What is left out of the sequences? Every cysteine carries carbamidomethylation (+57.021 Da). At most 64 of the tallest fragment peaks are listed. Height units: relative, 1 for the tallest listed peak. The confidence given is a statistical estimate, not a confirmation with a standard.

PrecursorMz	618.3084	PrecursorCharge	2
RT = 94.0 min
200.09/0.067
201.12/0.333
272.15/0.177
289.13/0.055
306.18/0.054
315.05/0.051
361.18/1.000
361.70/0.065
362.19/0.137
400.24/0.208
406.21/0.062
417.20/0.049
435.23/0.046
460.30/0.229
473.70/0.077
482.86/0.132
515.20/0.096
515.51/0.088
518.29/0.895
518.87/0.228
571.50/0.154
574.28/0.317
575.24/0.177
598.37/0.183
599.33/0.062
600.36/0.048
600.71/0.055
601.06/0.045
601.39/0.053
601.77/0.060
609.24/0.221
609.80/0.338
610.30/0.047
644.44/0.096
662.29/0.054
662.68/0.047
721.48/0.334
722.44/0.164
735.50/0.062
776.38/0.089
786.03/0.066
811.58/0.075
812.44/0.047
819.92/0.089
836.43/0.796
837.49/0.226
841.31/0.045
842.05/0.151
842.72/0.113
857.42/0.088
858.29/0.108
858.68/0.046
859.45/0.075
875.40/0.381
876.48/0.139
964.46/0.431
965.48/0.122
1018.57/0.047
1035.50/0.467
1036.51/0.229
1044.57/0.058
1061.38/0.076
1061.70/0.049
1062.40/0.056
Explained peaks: y2 361.18; y3 460.30; y4 574.28; y5 721.48; y6 836.43; y7 964.46; y7++ 482.86; y8 1035.50; y8++ 518.29; b2 201.12; b3 272.15; b4 400.24; b5 515.20; b6 662.29; b7 776.38; b8 875.40; b9 1061.38; b8-H2O 857.42; b9-NH3 1044.57; parent-H2O++ 609.24; y5 13C 722.44; y6 13C 837.49; b8 13C 876.48; y7 13C 965.48; y8 13C 1036.51
Proposed peptides:
* SLAQDFNVWR, probability 0.99
PTMs: none | Formula: C56H82N16O16 | Monoisotopic mass: 1234.6095 Da | Matched intensity: 68% | Backbone bonds with an ion: 8 of 9 | Protein's organism: Prymnesium parvum | Order taken from the database: S1-L2

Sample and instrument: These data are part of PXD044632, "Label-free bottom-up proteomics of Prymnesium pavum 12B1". The origin of the sample is Prymnesium parvum. Sample details: strain: 12B1; material: lyophilized cell pellet; extract: tryptic peptides (urea/SDS lysate). Protease: trypsin. Fragmentation was carried out by CID, with Orbitrap Fusion as the instrument. Fragment tolerance: 0.5 m/z.